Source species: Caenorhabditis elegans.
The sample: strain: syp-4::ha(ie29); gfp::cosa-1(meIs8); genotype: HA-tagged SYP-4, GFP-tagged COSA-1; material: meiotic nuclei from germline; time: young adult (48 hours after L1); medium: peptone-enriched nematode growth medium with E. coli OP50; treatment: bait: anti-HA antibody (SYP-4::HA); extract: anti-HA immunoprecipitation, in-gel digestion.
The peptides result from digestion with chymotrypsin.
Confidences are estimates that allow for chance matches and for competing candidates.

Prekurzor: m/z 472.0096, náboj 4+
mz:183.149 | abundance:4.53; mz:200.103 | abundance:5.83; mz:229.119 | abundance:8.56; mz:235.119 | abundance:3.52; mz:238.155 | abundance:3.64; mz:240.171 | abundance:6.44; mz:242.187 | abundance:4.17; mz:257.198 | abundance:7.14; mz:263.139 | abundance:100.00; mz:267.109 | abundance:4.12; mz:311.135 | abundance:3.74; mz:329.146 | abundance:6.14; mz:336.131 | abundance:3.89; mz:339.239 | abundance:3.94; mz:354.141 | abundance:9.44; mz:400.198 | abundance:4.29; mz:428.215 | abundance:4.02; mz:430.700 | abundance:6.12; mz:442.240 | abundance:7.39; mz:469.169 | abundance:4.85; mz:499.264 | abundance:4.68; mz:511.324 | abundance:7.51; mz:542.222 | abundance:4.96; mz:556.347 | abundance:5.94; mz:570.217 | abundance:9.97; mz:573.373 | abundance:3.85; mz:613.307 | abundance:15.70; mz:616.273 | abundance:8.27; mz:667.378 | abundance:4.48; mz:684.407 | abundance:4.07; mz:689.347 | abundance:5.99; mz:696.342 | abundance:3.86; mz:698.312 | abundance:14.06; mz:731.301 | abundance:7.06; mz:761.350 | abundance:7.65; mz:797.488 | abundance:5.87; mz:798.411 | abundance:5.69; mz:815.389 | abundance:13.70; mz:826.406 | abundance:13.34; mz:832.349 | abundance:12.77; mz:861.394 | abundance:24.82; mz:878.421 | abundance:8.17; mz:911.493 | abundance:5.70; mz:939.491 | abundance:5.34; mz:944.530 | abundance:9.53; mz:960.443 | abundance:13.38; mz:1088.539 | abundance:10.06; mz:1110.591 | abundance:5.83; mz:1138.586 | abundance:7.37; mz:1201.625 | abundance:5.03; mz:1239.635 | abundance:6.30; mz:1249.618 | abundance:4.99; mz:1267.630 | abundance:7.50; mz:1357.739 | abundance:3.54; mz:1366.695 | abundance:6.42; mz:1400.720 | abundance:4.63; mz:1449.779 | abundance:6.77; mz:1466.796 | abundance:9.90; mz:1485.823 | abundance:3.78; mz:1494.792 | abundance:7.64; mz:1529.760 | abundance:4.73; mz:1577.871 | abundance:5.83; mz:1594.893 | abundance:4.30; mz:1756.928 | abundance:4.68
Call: KKVEAQIKKTDSEHPF
Confidence: confident
Other possibilities: none in contention
Mods: none
Elemental formula: C84H137N23O26
Monoisotopic mass: 1884.0105 Da
Error: -0.6 ppm
Bond coverage: 13 of 15
Species: Caenorhabditis elegans
Fragment matches:
200.103  int AQ
229.119  int VE
235.119  int HP
240.171  b2-NH3
242.187  int IK
257.198  b2
263.139  y2
267.109  int EH
311.135  int EAQ-H2O
329.146  int EAQ
336.131  int SEH-H2O
339.239  b3-NH3
354.141  int SEH
400.198  y3
428.215  int VEAQ
469.169  int DSEH
556.347  b5
616.273  y5
667.378  b6-NH3
684.407  b6
731.301  y6
797.488  b7
832.349  y7
960.443  y8
1088.539  y9
1201.625  y10
1400.720  y12
1485.823  b13
1529.760  y13
1756.928  y15